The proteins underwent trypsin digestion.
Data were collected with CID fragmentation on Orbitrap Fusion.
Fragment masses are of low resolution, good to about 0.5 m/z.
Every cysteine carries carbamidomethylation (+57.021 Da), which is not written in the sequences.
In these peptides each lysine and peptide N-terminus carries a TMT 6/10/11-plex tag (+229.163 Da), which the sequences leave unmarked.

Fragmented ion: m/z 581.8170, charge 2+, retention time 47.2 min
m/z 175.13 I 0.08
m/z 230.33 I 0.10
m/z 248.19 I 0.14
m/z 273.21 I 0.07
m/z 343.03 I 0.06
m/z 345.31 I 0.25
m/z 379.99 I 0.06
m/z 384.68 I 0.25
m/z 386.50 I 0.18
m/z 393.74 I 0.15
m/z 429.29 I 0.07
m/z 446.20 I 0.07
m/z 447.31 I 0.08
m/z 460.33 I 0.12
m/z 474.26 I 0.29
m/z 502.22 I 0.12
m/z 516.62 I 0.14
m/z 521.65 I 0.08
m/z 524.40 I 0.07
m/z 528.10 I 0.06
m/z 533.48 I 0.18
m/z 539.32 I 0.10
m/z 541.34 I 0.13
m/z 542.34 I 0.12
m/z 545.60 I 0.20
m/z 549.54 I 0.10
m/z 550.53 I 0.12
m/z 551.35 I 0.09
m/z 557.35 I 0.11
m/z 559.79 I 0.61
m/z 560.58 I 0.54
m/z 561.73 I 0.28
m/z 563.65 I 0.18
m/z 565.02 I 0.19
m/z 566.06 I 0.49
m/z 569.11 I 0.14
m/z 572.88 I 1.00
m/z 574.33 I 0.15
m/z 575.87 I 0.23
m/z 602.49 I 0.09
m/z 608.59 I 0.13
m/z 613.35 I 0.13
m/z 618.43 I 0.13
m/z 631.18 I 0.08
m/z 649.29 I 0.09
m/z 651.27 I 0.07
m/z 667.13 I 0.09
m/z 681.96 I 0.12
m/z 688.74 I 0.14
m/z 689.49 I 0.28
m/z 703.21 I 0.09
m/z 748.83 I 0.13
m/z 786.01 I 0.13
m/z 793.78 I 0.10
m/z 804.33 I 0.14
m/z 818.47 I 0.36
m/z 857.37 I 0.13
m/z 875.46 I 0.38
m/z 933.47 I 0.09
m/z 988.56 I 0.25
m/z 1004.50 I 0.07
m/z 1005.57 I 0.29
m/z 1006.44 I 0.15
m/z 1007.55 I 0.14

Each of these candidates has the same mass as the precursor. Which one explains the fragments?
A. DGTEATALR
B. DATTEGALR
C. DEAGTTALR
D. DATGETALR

C, that is, DEAGTTALR. In terms of matched b and y ions, the counts are 9 for A, 9 for B, 15 for C and 10 for D.

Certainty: 99%
Peak identities:
| m/z | ion |
|---|---|
| 572.88 | precursor-H2O++ |
| 875.46 | b7 |
| 818.47 | y8 |
| 474.26 | b2 |
| 689.49 | y7 |
| 988.56 | b8 |
| 345.31 | b1 |
| 574.33 | a4 |
| 804.33 | b6 |
| 618.43 | y6 |
| 460.33 | y4 |
| 602.49 | b4 |
| 175.13 | y1 |
| 446.20 | a2 |